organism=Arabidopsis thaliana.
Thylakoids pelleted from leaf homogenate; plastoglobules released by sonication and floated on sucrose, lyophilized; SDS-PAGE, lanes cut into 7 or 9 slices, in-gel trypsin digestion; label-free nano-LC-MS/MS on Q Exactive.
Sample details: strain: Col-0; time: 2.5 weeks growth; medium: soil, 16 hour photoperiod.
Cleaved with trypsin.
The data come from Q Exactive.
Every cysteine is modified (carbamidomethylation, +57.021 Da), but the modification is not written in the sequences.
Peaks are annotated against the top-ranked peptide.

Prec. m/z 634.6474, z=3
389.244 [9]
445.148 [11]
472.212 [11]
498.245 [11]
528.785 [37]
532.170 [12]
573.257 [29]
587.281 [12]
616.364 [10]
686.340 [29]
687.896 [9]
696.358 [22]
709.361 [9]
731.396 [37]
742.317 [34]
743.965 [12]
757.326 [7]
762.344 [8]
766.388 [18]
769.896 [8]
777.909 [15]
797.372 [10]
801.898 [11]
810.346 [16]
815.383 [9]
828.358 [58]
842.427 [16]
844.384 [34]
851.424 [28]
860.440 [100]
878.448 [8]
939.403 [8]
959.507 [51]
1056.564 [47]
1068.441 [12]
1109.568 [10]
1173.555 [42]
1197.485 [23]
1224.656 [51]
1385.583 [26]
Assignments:
- 389.244: y3 +ELK
- 616.364: y5 +NL
- 731.396: y6 +D
- 860.440: y7 +E
- 959.507: y8 +V
- 1056.564: y9 +P
- 528.785: y9++
- 1224.656: y11 +PA
- 777.909: y14++ +DSK
- 851.424: y15++ +M[+15.9949]
- 472.212: b9++
- 842.427: y7-H2O
- 532.170: b5-H2O
- 757.326: b7-H2O
- 828.358: b8-H2O
Rank 1: EAM[+15.9949]DSKPAPVEDNLELK
How sure: secure, 99%
Chemical formula: C80H132N20O31S | Precursor error: +6.1 ppm | Bonds covered: 9 of 16 | Observed mass: 1900.920 Da | Order not fixed by the main ion series: E1-A2, D4-K6, P7-A8, N13-L14, E15-K17